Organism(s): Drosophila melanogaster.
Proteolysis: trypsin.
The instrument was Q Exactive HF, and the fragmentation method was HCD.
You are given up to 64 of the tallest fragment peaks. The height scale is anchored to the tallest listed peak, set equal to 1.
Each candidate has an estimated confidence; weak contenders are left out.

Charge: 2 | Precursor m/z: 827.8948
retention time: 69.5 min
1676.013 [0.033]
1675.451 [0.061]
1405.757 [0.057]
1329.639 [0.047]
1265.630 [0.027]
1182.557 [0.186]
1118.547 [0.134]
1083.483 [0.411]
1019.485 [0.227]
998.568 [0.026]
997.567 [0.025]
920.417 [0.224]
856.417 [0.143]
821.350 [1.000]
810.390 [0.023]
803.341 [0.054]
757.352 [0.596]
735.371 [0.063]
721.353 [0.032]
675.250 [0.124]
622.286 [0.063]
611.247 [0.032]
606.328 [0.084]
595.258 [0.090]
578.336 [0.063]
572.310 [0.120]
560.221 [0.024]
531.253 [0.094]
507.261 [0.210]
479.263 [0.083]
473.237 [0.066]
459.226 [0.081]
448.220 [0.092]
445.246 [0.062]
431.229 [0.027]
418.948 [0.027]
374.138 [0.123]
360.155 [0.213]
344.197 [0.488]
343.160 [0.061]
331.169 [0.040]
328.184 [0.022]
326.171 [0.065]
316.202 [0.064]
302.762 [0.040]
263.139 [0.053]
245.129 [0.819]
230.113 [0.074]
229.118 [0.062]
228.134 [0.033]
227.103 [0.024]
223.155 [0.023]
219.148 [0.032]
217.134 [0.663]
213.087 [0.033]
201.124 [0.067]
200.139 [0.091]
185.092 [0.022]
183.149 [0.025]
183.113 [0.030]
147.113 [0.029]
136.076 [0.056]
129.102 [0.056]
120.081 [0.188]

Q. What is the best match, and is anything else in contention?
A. IDPFVYVPEM[+15.9949]WDK
How sure: confident, 99%
Lower-ranked matches: none in contention

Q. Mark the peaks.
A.
120.081  immonium F
129.102  y1-H2O
136.076  immonium Y
147.113  y1
201.124  a2
229.118  b2
326.171  b3
344.197  int. PFV
360.155  int. DPF
374.138  int. PEM[+15.9949]
445.246  a4
448.220  y3
459.226  int. DPFV
473.237  b4
507.261  int. PFVY
531.253  y4-CH4SO
560.221  int. PEM[+15.9949]W
572.310  b5
595.258  y4
606.328  int. PFVYV
675.250  int. PEM[+15.9949]WD
735.371  b6
757.352  y6-CH4SO
803.341  y6-H2O
821.350  y6
856.417  y7-CH4SO
920.417  y7
1019.485  y8-CH4SO
1083.483  y8
1118.547  y9-CH4SO
1182.557  y9
1265.630  y10-CH4SO

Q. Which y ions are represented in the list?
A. y1, y3, y4, y6, y7, y8 and y9.

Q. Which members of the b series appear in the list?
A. b2, b3, b4, b5 and b6.